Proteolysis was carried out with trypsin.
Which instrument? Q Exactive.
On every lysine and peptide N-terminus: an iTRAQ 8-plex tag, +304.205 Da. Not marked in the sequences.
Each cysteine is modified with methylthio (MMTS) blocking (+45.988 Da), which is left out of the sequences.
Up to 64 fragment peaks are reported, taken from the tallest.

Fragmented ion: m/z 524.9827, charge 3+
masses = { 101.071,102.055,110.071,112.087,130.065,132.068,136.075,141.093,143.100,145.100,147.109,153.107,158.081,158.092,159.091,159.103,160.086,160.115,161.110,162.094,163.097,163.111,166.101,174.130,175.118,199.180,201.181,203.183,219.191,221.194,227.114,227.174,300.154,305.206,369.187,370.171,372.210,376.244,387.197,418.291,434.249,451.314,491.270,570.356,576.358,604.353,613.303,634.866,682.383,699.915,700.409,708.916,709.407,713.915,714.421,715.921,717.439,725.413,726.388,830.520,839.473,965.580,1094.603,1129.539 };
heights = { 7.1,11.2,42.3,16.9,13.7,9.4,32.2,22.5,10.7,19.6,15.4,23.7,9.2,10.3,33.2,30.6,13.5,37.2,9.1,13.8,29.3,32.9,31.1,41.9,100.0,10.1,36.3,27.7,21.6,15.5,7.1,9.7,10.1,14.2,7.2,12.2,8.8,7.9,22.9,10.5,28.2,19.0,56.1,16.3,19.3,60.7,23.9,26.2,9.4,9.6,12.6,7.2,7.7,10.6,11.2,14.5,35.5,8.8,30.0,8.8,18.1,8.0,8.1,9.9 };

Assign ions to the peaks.
m/z 175.118: y1 +R
m/z 387.197: y3 +PD
m/z 372.210: y6++ +LSR
m/z 570.356: y10++
m/z 434.249: b1 +E
m/z 491.270: b2 +G
m/z 604.353: b3 +L
m/z 717.439: b4 +L
m/z 830.520: b5 +L
m/z 699.915: b10++
m/z 158.092: y1-NH3
m/z 369.187: y3-H2O
m/z 370.171: y3-NH3
m/z 613.303: y5-NH3
m/z 725.413: y6-H2O
m/z 726.388: y6-NH3
m/z 839.473: y7-NH3
m/z 576.358: a3
m/z 102.055: imm. E
m/z 112.087: imm. R-NH3

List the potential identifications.
EGLLLLSRPDR (prob. 0.99)

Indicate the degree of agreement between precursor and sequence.
m/z (calc) = 524.9840; error = -2.5 ppm.

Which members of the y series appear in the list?
y1, y3, y6 and y10.

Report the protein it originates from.
Inter-alpha-trypsin inhibitor heavy chain H4 (ITIH4, Q3T052, Bos taurus), residues 818 to 828.

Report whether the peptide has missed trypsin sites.
None.